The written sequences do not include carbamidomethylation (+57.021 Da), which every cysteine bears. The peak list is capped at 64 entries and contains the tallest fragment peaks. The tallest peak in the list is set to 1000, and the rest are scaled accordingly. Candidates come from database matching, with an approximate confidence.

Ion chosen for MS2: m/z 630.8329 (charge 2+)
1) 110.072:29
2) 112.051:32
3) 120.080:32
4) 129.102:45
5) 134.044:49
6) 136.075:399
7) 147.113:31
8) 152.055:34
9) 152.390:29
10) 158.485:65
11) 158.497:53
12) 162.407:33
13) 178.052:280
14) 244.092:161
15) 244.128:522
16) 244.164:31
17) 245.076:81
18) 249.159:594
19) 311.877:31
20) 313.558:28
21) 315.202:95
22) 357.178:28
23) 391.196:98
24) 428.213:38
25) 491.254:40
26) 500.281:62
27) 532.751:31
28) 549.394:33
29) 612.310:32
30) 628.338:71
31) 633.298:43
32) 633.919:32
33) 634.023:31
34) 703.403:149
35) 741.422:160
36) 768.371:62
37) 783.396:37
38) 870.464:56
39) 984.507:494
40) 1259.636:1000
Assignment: YINELQANPAK, firm
Modifications: none
Monoisotopic mass: 1259.6510 Da
Mass error: +0.2 ppm
From protein: Transketolase 2 (tktB, P33570)
Protein positions: 343-353
Species: Escherichia coli
Measured neutral mass: 1259.651 Da
Labelled peaks: y1 147.113, y3 315.202, y5 500.281, y6 628.338, y7 741.422, y8 870.464, y9 984.507, b3 391.196, y1-H2O 129.102, a2 249.159, INE internal 357.178, imm(Y) 136.075

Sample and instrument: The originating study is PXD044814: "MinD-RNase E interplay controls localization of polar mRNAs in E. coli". Sample from Escherichia coli. Experimental condition: strain: chi1488 (minicell-producing); material: minicells (cell poles); extract: anti-GFP pull-down of MS2-GFP-bound RNA, on-bead tryptic digest. Proteins were cut into peptides with trypsin. Analysis was carried out on Q Exactive Plus. These are deconvoluted peaks, so an ion of higher charge, the precursor included, can appear at its 1+ m/z.